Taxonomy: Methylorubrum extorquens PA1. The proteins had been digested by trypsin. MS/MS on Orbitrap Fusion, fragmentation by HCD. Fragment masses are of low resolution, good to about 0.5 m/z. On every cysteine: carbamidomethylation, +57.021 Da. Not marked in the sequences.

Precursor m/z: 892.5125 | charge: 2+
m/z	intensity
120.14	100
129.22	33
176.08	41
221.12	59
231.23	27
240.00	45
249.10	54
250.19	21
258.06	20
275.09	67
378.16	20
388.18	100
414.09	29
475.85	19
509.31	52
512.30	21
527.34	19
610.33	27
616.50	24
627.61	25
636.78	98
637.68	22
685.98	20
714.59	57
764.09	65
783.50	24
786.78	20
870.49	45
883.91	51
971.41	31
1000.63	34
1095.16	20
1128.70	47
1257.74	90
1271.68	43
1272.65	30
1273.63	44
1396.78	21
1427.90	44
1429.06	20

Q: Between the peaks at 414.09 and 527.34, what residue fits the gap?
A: The gap equals 113.25 and corresponds to leucine or isoleucine (L/I), which has a residue mass of 113.08.

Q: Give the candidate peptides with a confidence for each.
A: GTVVGIEKDVAVIDIGAK
Posterior probability: 0.99

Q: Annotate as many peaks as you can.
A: 388.18 is y4, 1257.74 is y12, 275.09 is y3, 764.09 is y15^2+, 714.59 is y14^2+, 509.31 is b6-H2O, 883.91 is parent-H2O^2+, 1128.70 is y11, 1427.90 is y14, 1000.63 is y10, 129.22 is y1-H2O, 414.09 is b5, 616.50 is y6, 1396.78 is b14, 1429.06 is y14 13C, 685.98 is y13^2+, 786.78 is y8, 258.06 is b3, 527.34 is b6